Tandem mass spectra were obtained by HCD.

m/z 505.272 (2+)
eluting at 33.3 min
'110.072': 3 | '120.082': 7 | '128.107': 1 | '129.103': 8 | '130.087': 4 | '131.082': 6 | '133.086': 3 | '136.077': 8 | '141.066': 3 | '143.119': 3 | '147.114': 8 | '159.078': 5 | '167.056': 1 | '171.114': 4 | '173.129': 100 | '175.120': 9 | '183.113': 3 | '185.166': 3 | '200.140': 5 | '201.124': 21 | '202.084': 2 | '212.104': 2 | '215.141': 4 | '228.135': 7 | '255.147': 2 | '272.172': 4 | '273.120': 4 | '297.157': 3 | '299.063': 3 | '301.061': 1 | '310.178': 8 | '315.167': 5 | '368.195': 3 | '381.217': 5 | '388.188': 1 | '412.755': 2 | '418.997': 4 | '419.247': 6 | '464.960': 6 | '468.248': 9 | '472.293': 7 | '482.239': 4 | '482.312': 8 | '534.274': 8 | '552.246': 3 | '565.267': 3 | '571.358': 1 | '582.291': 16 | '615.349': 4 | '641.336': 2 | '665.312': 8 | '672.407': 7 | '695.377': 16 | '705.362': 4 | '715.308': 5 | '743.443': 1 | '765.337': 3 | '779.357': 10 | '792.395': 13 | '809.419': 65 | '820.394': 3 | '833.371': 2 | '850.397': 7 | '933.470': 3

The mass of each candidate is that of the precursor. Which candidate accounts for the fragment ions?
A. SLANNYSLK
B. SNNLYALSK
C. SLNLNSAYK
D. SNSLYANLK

C, sequence SLNLNSAYK.

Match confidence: 0.99
Peak assignments:
mz,ion
129.10,y1-H2O
130.09,y1-NH3
131.08,internal SA-CO
136.08,immonium Y
141.07,internal SA-H2O
147.11,y1
159.08,internal SA
173.13,a2
183.11,b2-H2O
200.14,internal LN-CO
201.12,b2
202.08,internal NS
228.14,internal LN
273.12,internal NSA
297.16,b3-H2O
310.18,y2
315.17,b3
381.22,y3
468.25,y4
565.27,y5-NH3
582.29,y5
695.38,y6
792.40,y7-NH3
809.42,y7